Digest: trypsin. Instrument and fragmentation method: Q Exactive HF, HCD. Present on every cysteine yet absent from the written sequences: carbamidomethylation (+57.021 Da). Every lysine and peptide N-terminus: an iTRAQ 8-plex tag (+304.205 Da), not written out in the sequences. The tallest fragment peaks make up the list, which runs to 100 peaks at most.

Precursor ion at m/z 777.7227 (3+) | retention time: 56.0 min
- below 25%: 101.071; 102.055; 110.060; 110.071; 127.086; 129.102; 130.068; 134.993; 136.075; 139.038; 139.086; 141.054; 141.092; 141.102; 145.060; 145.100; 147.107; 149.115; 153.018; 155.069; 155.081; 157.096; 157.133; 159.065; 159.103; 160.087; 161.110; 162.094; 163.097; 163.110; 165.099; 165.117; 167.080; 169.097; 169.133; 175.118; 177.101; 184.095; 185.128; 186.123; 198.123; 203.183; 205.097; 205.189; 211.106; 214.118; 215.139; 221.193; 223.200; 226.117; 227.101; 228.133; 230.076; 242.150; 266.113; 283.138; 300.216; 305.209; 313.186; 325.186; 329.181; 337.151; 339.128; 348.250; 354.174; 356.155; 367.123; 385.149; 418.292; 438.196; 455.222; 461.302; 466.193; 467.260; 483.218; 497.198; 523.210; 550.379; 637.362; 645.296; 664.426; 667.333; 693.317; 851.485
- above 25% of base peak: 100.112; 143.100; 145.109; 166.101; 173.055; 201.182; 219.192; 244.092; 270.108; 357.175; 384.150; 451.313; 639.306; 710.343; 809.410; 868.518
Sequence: none found
Precursor neutral mass: 2330.146 Da